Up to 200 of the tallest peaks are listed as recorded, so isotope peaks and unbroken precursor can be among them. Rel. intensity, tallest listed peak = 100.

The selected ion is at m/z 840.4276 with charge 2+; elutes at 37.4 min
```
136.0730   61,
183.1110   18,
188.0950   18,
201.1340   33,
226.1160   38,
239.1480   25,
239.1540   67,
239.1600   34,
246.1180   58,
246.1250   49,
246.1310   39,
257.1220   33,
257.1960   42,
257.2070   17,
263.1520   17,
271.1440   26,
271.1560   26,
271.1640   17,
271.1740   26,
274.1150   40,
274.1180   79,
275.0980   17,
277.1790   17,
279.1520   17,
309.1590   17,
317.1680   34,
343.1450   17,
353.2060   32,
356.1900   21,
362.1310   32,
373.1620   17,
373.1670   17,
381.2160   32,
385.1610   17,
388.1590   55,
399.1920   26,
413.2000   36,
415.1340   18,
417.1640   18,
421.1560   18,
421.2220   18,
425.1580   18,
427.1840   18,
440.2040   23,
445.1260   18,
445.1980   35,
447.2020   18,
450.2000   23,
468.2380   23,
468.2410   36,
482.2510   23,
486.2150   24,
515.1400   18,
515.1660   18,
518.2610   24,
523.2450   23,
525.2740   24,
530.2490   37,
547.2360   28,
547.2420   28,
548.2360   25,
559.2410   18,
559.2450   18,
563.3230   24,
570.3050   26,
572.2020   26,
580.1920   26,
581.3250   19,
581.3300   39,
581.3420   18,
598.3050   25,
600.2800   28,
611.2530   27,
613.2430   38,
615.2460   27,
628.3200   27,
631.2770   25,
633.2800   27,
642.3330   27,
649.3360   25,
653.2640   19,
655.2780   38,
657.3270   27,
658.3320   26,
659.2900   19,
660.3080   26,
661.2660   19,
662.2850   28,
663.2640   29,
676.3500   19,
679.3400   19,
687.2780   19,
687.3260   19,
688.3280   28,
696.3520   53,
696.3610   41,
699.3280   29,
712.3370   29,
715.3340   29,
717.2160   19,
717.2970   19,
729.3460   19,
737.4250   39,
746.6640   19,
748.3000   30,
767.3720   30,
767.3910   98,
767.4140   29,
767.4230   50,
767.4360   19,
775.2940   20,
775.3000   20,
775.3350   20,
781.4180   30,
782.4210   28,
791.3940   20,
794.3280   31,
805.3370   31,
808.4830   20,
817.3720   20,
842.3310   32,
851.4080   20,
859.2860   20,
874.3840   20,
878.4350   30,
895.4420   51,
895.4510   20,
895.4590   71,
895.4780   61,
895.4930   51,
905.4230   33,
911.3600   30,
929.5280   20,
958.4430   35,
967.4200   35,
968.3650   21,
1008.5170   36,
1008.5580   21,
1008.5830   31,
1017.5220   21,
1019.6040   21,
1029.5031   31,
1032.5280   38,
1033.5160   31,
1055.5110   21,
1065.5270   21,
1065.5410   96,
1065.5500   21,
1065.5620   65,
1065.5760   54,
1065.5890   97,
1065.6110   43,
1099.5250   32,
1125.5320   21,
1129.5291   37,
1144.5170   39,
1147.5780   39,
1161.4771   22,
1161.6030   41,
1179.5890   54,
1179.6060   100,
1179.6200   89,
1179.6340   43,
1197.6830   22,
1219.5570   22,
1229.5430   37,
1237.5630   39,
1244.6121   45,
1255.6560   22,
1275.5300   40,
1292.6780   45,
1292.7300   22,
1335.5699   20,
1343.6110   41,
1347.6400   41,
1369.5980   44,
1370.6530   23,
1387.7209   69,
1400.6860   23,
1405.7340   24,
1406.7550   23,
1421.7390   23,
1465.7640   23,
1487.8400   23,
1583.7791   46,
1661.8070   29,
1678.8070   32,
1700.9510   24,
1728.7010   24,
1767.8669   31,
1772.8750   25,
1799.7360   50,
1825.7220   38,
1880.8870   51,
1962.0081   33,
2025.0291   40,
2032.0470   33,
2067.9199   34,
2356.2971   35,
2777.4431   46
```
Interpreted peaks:
  381.2160 y3 +SFK
  468.2410 y4 +S
  581.3300 y5 +L
  696.3520 y6 +D
  767.3910 y7 +A
  895.4590 y8 +Q
  1008.5170 y9 +L
  1065.5620 y10 +G
  1179.6060 y11 +N
  1292.6780 y12 +L
  1406.7550 y13 +N
  274.1180 b2 +SW
  388.1590 b3 +N
  1099.5250 b10
  563.3230 y5-H2O
  679.3400 y6-NH3
  878.4350 y8-NH3
  1161.6030 y11-H2O
  655.2780 b6-NH3
  895.4420 b8-H2O
  1369.5980 b13-NH3
  246.1250 a2
  399.1920 internal NLNG
Sequence: SWNLNGLQADLSSFK, 0.99
Mods: none
Calculated mass: 1678.8315 Da
Error: +5.5 ppm
Matched intensity: 17%
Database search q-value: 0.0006
Taxon: Homo sapiens
Neutral mass: 1678.841 Da

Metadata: The analysed material came from Homo sapiens. The sample: run type: fraction series; strain: IHW09023; material: HLA-homozygous B lymphoblastoid cells; medium: RPMI with 15% fetal bovine serum and sodium pyruvate; extract: HLA-DQ-bound peptides (SPVL3 antibody affinity eluate); fraction: RP-HPLC fraction 26. A protease was not used on the sample before the peptides were measured. Data acquired on TripleTOF 5600.